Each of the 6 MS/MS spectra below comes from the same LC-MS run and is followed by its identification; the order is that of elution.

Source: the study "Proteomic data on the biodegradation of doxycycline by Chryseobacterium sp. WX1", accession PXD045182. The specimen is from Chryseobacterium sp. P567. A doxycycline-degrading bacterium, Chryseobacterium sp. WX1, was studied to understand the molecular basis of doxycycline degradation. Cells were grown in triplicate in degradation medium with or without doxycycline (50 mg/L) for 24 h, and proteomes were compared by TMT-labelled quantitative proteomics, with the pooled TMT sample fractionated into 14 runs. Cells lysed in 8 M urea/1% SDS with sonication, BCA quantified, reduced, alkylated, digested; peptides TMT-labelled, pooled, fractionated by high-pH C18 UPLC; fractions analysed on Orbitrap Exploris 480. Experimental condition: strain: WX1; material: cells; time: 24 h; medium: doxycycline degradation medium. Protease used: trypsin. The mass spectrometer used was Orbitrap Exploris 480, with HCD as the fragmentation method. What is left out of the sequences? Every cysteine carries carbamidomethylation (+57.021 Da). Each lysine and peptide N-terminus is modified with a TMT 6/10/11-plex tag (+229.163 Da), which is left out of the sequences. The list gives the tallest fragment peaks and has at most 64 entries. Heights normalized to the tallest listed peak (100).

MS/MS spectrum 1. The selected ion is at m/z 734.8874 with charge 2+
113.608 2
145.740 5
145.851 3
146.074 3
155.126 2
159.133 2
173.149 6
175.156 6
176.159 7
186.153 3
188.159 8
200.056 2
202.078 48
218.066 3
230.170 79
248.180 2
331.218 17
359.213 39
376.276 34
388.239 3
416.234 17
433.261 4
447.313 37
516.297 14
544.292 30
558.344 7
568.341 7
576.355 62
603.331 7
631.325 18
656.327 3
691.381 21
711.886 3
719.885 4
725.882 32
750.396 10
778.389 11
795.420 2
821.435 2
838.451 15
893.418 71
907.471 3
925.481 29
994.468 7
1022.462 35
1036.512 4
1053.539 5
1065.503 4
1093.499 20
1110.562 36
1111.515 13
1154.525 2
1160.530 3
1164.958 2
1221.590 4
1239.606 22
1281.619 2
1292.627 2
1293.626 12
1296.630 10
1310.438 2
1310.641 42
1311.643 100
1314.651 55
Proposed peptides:
  EGQSFDEAK - 99%
Fragment annotation:
cleaved tag 230.170
a1+ 331.218
b1+ 359.213
y1+ 376.276
a2+ 388.239
b2+ 416.234
y2+ 447.313
a3+ 516.297
b3+ 544.292
y3-H2O+ 558.344
y3+ 576.355
a4+ 603.331
b4+ 631.325
y4+ 691.381
prec-H2O++ 725.882
a5+ 750.396
b5+ 778.389
y5+ 838.451
b6+ 893.418
y6-H2O+ 907.471
y6+ 925.481
a7+ 994.468
b7+ 1022.462
y7-NH3+ 1036.512
y7+ 1053.539
a8+ 1065.503
b8+ 1093.499
y8+ 1110.562

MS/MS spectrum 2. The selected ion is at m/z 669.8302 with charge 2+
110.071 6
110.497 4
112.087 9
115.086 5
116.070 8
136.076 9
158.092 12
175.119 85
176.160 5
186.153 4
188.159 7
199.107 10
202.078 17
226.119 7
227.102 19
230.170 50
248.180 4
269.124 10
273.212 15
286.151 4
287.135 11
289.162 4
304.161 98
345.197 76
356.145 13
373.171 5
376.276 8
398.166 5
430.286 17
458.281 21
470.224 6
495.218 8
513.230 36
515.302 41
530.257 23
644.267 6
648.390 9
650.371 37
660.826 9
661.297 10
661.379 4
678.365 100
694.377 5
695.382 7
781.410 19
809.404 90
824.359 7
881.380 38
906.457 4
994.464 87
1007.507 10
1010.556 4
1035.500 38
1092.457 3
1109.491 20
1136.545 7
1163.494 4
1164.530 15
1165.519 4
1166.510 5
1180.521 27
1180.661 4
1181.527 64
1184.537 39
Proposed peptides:
  DIGYMPEER - 99%
Fragment annotation:
immonium R-NH3 112.087
immonium Y 136.076
y1-NH3+ 158.092
y1+ 175.119
internal-PE-CO 199.107
internal-PE 227.102
cleaved tag 230.170
y2-H2O+ 286.151
y2-NH3+ 287.135
y2+ 304.161
b1+ 345.197
internal-PEE 356.145
a2+ 430.286
b2+ 458.281
y4-NH3+ 513.230
b3+ 515.302
y4+ 530.257
y5-NH3+ 644.267
a4+ 650.371
prec-H2O++ 660.826
y5+ 661.297
b4+ 678.365
a5+ 781.410
b5+ 809.404
y6+ 824.359
y7+ 881.380
b6+ 906.457
y8+ 994.464
a7+ 1007.507
b7+ 1035.500

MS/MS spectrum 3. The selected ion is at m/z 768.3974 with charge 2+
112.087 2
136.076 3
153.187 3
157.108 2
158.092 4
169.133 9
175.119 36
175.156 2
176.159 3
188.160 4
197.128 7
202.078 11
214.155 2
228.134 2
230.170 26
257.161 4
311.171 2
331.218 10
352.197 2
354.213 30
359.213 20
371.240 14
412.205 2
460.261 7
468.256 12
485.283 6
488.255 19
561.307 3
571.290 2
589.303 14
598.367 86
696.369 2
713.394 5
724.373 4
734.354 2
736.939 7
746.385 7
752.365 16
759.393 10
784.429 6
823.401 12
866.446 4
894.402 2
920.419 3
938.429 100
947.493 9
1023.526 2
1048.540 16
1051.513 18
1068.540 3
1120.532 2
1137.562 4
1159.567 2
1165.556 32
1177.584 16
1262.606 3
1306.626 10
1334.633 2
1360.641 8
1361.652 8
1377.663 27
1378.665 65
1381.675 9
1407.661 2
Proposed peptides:
  EETYADINPVR - 99%
Fragment annotation:
immonium R-NH3 112.087
immonium Y 136.076
y1-H2O+ 157.108
y1-NH3+ 158.092
internal-PV-CO 169.133
y1+ 175.119
internal-PV 197.128
internal-IN 228.134
cleaved tag 230.170
y2-NH3+ 257.161
internal-NPV 311.171
a1+ 331.218
y3-NH3+ 354.213
b1+ 359.213
y3+ 371.240
a2+ 460.261
y4-NH3+ 468.256
y4+ 485.283
b2+ 488.255
a3+ 561.307
b3-H2O+ 571.290
b3+ 589.303
y5+ 598.367
y6-NH3+ 696.369
y6+ 713.394
a4+ 724.373
b4-H2O+ 734.354
b4+ 752.365
prec-H2O++ 759.393
y7+ 784.429
b5+ 823.401
b6-H2O+ 920.419
b6+ 938.429
y8+ 947.493
y9+ 1048.540
b7+ 1051.513
a8+ 1137.562
y10-H2O+ 1159.567
b8+ 1165.556
y10+ 1177.584
b9+ 1262.606

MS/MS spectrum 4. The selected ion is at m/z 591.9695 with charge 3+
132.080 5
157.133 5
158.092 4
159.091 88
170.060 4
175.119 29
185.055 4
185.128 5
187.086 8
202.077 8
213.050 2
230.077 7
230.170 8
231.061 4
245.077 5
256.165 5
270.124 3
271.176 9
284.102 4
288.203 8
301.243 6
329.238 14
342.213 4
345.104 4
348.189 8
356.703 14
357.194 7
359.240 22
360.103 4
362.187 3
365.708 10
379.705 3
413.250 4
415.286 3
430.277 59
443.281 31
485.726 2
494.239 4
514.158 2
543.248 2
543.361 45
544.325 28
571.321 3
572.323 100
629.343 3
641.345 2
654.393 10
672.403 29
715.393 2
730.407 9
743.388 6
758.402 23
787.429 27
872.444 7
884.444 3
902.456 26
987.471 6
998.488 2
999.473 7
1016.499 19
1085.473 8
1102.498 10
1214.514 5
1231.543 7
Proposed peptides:
  VNEWNDDELAAIR - 99%
Fragment annotation:
internal-LA-CO 157.133
y1-NH3+ 158.092
immonium W 159.091
y1+ 175.119
internal-LA 185.128
internal-ND 230.077
cleaved tag 230.170
internal-DD 231.061
internal-DE 245.077
internal-LAA 256.165
y2-NH3+ 271.176
y2+ 288.203
a1+ 301.243
b1+ 329.238
y3-NH3+ 342.213
internal-NDD 345.104
y3+ 359.240
internal-DDE 360.103
y4-NH3+ 413.250
a2+ 415.286
y4+ 430.277
b2+ 443.281
y5+ 543.361
a3+ 544.325
b3+ 572.323
y6-H2O+ 654.393
y6+ 672.403
a4+ 730.407
b4+ 758.402
y7+ 787.429
b5+ 872.444
y8-H2O+ 884.444
y8+ 902.456
b6+ 987.471
y9-H2O+ 998.488
y9-NH3+ 999.473
y9+ 1016.499
b7-NH3+ 1085.473
b7+ 1102.498
b8-NH3+ 1214.514
b8+ 1231.543

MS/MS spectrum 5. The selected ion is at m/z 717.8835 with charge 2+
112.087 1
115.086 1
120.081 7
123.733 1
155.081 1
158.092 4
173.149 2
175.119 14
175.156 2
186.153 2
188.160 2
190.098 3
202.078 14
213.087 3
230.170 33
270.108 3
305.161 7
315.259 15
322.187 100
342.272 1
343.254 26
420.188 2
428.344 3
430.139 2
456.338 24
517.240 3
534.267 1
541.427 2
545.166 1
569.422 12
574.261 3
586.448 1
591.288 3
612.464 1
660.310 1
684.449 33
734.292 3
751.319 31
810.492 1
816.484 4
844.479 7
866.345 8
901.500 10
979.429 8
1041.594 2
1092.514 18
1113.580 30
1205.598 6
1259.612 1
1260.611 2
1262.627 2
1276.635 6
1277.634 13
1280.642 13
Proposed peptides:
  ILIDCGPDFR - 99%
Fragment annotation:
immonium R-NH3 112.087
immonium F 120.081
internal-GP 155.081
y1-NH3+ 158.092
y1+ 175.119
internal-PD 213.087
cleaved tag 230.170
internal-GPD 270.108
y2-NH3+ 305.161
a1+ 315.259
y2+ 322.187
b1+ 343.254
y3-NH3+ 420.188
a2+ 428.344
internal-DCGP 430.139
b2+ 456.338
y4-NH3+ 517.240
y4+ 534.267
a3+ 541.427
b3+ 569.422
y5-NH3+ 574.261
y5+ 591.288
b4+ 684.449
y6-NH3+ 734.292
y6+ 751.319
a5+ 816.484
b5+ 844.479
y7+ 866.345
b6+ 901.500
y8+ 979.429
y9+ 1092.514
b8+ 1113.580

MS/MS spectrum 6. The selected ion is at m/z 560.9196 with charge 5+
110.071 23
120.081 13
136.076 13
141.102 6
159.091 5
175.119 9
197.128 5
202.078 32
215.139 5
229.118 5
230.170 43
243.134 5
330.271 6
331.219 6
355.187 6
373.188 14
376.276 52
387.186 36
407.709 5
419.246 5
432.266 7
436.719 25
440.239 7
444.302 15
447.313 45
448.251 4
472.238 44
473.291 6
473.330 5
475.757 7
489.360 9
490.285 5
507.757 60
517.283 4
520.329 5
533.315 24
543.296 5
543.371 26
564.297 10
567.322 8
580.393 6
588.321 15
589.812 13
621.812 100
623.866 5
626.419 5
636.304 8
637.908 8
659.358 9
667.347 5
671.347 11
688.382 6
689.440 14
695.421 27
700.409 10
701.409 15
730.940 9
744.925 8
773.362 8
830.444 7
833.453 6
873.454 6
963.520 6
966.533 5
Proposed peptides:
  TLVIDDGQQILEIGHGNAAHLK - 90%
Fragment annotation:
immonium H 110.071
cleaved tag 230.170
b1+ 331.219
y1+ 376.276
b2+ 444.302
y2+ 489.360
b3+ 543.371
y9++ 567.322
y10++ 623.866
y3+ 626.419
y11++ 688.382
y12++ 744.925